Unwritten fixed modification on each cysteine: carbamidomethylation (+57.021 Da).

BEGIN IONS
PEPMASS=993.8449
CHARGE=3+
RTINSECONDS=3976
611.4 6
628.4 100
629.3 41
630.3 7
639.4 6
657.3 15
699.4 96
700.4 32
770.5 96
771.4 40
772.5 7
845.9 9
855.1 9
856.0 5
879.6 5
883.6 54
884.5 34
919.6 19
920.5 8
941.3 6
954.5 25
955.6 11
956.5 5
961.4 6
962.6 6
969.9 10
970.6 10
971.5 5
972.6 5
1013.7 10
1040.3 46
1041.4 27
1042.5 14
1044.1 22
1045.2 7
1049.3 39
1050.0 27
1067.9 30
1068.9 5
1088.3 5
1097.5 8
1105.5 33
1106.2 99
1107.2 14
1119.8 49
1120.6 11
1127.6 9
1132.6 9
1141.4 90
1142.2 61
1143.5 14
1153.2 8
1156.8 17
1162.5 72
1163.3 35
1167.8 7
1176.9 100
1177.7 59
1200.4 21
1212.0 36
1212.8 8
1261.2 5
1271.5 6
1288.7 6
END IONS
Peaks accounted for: 611.4 y5-NH3+, 628.4 y5+, 629.3 y5+ iso1, 639.4 b6-H2O+, 657.3 b6+, 699.4 y6+, 700.4 y6+ iso1, 770.5 y7+, 771.4 y7+ iso1, 855.1 b15++, 883.6 y8+, 884.5 y8+ iso1, 919.6 b16++, 954.5 y9+, 955.6 y9+ iso1, 962.6 y18-H2O++, 969.9 b17++, 1013.7 b18++, 1040.3 y19++, 1049.3 b19++, 1105.5 b20++, 1141.4 b21++, 1153.2 y21-H2O++, 1162.5 y21++, 1176.9 b22++, 1212.0 y22++, 1261.2 y23++, 1288.7 b11+
Peptide: GSWQVVPFHHLFGSEETSALAAPVQER - confident, 99%
Chemical formula: C135H199N37O40 | Monoisotopic mass: 2978.4675 Da | Explained intensity: 62% | Cleavages seen: 13 of 26 | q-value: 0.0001 | Neutral mass: 2978.513 Da | Residues the ladder does not order: G1-Q4, P7-F8, H9-L11, F12-E15, P23-R27

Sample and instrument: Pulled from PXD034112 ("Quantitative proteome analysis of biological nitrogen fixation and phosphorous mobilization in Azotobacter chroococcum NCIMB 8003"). Digestion was done with trypsin. Acquired on Orbitrap Fusion with CID. MS2 resolution: low (0.5 m/z tolerance).